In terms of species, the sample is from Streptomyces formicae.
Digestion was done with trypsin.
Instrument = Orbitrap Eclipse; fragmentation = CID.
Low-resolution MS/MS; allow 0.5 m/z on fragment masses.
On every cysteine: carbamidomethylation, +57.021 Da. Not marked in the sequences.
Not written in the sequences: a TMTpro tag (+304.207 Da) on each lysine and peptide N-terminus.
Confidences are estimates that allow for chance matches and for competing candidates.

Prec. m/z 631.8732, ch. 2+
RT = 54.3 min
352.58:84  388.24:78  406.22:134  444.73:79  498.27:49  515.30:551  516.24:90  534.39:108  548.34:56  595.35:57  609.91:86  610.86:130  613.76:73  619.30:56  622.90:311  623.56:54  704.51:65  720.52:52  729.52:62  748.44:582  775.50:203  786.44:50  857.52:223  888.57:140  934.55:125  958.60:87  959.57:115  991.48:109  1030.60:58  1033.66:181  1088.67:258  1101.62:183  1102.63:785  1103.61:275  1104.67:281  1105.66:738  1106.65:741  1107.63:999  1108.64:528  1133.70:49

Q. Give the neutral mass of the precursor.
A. 1261.732 Da, where the mass equals 2 times (m/z − 1.00728).

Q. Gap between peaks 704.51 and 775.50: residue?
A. Delta = 70.99; match: alanine (A) (residue mass 71.04).

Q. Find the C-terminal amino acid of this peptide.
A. Arginine, symbol R.

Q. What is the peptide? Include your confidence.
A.
1. TQVAALAER, probability 0.99

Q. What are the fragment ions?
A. y7+ 729.52, y8+ 857.52, b1+ 406.22, b2+ 534.39, b4+ 704.51, b5+ 775.50, b6+ 888.57, b7+ 959.57, b8+ 1088.67, precursor-H2O++ 622.90

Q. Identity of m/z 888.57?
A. The ion observed at m/z 888.57 is b6+. It represents the first 6 residues (TQVAAL), charge 1+.

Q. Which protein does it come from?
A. DUF3090 domain-containing protein (J4032_24105, A0ABY3WTM1), residues 45 to 53 (shared; other genes: 1).

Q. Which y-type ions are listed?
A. y7 and y8.